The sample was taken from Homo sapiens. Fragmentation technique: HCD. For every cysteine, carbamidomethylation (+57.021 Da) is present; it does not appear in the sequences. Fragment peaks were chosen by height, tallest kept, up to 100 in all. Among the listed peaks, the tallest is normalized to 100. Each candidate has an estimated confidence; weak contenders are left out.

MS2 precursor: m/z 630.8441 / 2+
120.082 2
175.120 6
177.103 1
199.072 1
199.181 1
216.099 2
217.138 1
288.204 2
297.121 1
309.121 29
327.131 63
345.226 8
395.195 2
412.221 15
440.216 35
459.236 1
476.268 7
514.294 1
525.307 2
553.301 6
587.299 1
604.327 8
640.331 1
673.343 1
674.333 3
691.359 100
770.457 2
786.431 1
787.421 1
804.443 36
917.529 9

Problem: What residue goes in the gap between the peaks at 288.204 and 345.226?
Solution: The spacing of 57.022 matches glycine (G), whose residue mass is 57.021.

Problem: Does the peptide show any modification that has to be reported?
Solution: No, none.

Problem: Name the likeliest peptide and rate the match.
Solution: QSQLISQMGIR
P(correct): 99%

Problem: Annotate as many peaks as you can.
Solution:
175.120  y1+
288.204  y2+
345.226  y3+
476.268  y4+
604.327  y5+
691.359  y6+
804.443  y7+
917.529  y8+
216.099  b2+
459.236  y4-NH3+
587.299  y5-NH3+
673.343  y6-H2O+
674.333  y6-NH3+
786.431  y7-H2O+
787.421  y7-NH3+
514.294  y9-H2O++
199.072  b2-NH3+
327.131  b3-NH3+
440.216  b4-NH3+
553.301  b5-NH3+
640.331  b6-NH3+

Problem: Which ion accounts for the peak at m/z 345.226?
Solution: The peak at m/z 345.226 is the ion y3+, which here means the last 3 residues (GIR), charge 1+.